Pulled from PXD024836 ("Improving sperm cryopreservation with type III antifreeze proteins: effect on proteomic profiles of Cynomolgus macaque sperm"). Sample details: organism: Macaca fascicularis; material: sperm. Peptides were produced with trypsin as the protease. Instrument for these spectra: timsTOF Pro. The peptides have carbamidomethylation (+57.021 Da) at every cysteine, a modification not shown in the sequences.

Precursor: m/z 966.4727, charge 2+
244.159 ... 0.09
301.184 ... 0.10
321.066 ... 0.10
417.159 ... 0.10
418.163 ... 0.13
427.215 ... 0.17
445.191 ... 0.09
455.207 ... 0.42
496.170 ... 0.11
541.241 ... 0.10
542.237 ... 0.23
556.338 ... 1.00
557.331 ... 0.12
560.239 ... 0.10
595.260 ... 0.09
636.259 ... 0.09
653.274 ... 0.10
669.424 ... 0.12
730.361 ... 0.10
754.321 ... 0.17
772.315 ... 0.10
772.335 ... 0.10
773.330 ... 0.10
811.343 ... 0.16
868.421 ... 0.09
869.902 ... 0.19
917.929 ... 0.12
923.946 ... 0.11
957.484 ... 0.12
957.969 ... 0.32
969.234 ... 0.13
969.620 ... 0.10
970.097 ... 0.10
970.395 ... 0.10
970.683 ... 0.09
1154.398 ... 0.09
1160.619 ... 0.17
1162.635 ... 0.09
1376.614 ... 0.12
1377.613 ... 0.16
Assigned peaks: 244.159 y(2) | 427.215 a(4) | 445.191 internal VEES | 455.207 b(4) | 542.237 b(5) | 556.338 y(5) | 653.274 b(6)-H2O | 669.424 y(6) | 730.361 y(14)-H2O(2+) | 754.321 b(7)-H2O | 772.335 b(7) | 811.343 b(8)-H2O | 868.421 y(16)(2+) | 957.484 prec-H2O(2+) | 957.969 prec-NH3(2+) | 1160.619 y(11) | 1376.614 b(13) | 1377.613 b(13) 13C
Top candidate: PVEESETGPYSSIPSKPK
Reliability: 0.90
Modifications: none
Elemental formula: C85H134N20O31
Calculated mass: 1930.9524 Da
Precursor mass error: -11.1 ppm
Share of listed intensity explained: 61%
Backbone bonds with an ion: 7 of 17
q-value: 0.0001